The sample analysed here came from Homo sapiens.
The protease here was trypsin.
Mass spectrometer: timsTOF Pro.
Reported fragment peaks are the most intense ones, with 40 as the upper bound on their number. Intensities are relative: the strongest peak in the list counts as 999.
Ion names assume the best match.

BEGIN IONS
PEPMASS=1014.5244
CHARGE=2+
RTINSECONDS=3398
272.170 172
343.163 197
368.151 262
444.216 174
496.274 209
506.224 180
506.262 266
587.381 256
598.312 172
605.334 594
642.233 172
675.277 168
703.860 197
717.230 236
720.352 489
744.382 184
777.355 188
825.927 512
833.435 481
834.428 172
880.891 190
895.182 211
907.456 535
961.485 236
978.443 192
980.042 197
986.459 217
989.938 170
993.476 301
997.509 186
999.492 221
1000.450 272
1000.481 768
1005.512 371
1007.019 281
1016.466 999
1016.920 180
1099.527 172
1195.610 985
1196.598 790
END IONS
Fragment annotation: 343.163 QVD internal, 506.224 YQVD internal, 506.262 b4, 598.312 y11++, 605.334 b5, 703.860 y13-NH3++, 720.352 b6, 825.927 y15++, 833.435 b7, 907.456 y16++, 961.485 y9, 1005.512 precursor-H2O++, 1195.610 y11
Plausible peptides:
  TIYQVDLPHTAIQEASNK (90%)
Modified residues: none | Monoisotopic mass: 2027.0324 Da | Matched intensity: 41% | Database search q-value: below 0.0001 | Observed mass: 2027.034 Da | Order not fixed by the main ion series: T1-I2, P8-H9, T10-K18